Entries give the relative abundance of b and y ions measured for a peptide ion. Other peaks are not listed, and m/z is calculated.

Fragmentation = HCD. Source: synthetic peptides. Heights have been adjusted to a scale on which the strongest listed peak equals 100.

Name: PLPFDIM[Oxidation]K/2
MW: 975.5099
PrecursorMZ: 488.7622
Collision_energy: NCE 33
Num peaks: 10
147.11 31 y1
211.14 52 b2
294.15 24 y2
383.69 65 y6^2
407.23 21 y3
440.24 6 y7^2
522.26 16 y4
669.33 16 y5
766.38 100 y6
879.46 6 y7

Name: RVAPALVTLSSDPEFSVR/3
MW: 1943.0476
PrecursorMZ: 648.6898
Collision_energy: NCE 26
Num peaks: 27
175.12 5 y1
304.70 4 b6^2
327.21 2 b3
354.23 18 b7^2
361.22 5 y3
367.70 22 y6^2
404.76 50 b8^2
461.30 5 b9^2
495.30 13 b5
504.81 11 b10^2
508.29 5 y4
512.24 2 y9^2
568.78 2 y10^2
608.39 57 b6
619.31 2 y11^2
637.33 6 y5
668.84 2 y12^2
707.46 57 b7
734.38 100 y6
808.50 42 b8
849.41 24 y7
921.59 9 b9
936.44 49 y8
1023.47 78 y9
1136.56 15 y10
1210.68 7 b12
1237.61 11 y11

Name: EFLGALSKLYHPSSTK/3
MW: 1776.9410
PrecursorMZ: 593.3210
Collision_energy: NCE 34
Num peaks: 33
147.11 14 y1
248.16 8 y2
260.14 6 y5^2
277.12 37 b2
328.67 4 y6^2
335.19 12 y3
390.20 2 b3
410.20 1 y7^2
422.22 13 y4
447.22 1 b4
466.75 2 y8^2
518.26 1 b5
519.28 100 y5
530.79 11 y9^2
574.31 24 y10^2
630.34 4 b11^2
630.85 20 y11^2
631.34 15 b6
656.34 23 y6
666.37 11 y12^2
678.87 1 b12^2
694.88 59 y13^2
751.42 25 y14^2
816.43 1 b15^2
819.40 27 y7
824.96 2 y15^2
932.48 28 y8
959.56 1 b9
1060.58 9 y9
1122.62 1 b10
1147.61 14 y10
1259.68 1 b11
1260.69 3 y11

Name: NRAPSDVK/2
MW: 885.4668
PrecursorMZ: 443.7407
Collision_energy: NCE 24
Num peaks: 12
147.11 19 y1
246.18 71 y2
271.15 1 b2
308.67 1 y6^2
321.15 2 b6^2
342.19 1 b3
370.69 1 b7^2
526.27 1 b5
545.29 1 y5
616.33 2 y6
641.30 100 b6
740.37 19 b7

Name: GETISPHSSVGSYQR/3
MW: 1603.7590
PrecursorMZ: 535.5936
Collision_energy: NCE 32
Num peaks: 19
175.12 32 y1
187.07 63 b2
288.12 20 b3
303.18 8 y2
466.24 14 y3
498.24 5 b10^2
510.75 100 y9^2
559.27 62 y10^2
570.27 5 b12^2
585.29 8 b6
602.79 45 y11^2
610.29 54 y5
659.33 19 y12^2
709.36 15 y6
709.85 29 y13^2
796.39 23 y7
883.43 36 y8
1020.49 7 y9
1117.54 6 y10

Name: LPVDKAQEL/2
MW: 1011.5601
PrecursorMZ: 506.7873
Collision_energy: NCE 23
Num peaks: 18
132.10 2 y1
211.14 9 b2
261.14 2 y2
310.21 2 b3
376.72 1 b7^2
389.20 1 y3
401.72 2 y7^2
425.24 1 b4
441.24 10 b8^2
450.25 100 y8^2
460.24 1 y4
588.34 1 y5
624.37 1 b6
703.36 8 y6
752.43 3 b7
802.43 23 y7
881.47 3 b8
899.48 12 y8

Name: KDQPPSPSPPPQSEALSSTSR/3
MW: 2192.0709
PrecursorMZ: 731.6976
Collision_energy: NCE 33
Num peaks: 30
175.12 7 y1
244.13 6 b2
262.15 14 y2
327.17 4 b6^2
363.20 2 y3
372.19 18 b3
450.23 12 y4
467.74 11 b9^2
469.23 5 y9^2
469.24 5 b4
516.26 8 b10^2
537.26 28 y5
564.79 4 b11^2
581.79 21 y11^2
630.31 81 y12^2
650.35 25 y6
653.33 18 b6
672.33 3 b13^2
678.84 100 y13^2
721.38 27 y7
772.37 4 b15^2
837.41 62 b8
850.43 14 y8
911.45 21 y18^2
934.46 6 b9
937.46 39 y9
1065.52 11 y10
1162.57 53 y11
1259.62 27 y12
1356.68 4 y13

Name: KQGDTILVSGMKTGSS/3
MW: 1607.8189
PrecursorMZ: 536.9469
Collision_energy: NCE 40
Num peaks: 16
106.05 22 y1
193.08 6 y2
257.16 5 b2
314.18 3 b3
351.15 5 y4
429.21 16 b4
479.25 36 y5
500.28 7 b10^2
530.26 37 b5
610.29 14 y6
643.34 100 b6
667.31 26 y7
754.34 47 y8
756.43 54 b7
853.41 11 y9
855.49 5 b8

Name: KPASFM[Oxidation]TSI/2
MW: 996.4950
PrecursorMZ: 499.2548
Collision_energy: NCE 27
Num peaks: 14
132.10 71 y1
219.13 87 y2
226.15 13 b2
297.19 13 b3
320.18 14 y3
339.67 38 b6^2
384.22 11 b4
390.19 24 b7^2
433.71 15 b8^2
531.29 46 b5
678.33 67 b6
779.38 84 b7
866.41 100 b8
869.41 4 y8

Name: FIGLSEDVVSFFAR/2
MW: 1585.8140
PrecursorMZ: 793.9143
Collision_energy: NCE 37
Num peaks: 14
175.12 27 y1
246.16 8 y2
261.16 56 b2
318.18 77 b3
393.22 12 y3
540.29 13 y4
627.32 40 y5
726.39 36 y6
825.46 65 y7
940.49 36 y8
1069.53 32 y9
1156.56 100 y10
1269.65 12 y11
1326.67 98 y12

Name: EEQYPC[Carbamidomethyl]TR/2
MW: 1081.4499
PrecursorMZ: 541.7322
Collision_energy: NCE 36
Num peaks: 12
175.12 7 y1
259.09 4 b2
267.13 13 y4^2
276.17 4 y2
348.66 1 y5^2
387.15 4 b3
436.20 6 y3
533.25 100 y4
550.21 1 b4
696.31 26 y5
824.37 11 y6
953.41 1 y7

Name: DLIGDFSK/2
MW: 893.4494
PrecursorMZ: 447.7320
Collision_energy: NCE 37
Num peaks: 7
147.11 35 y1
229.12 43 b2
234.14 93 y2
381.21 64 y3
496.24 15 y4
553.26 100 y5
666.35 51 y6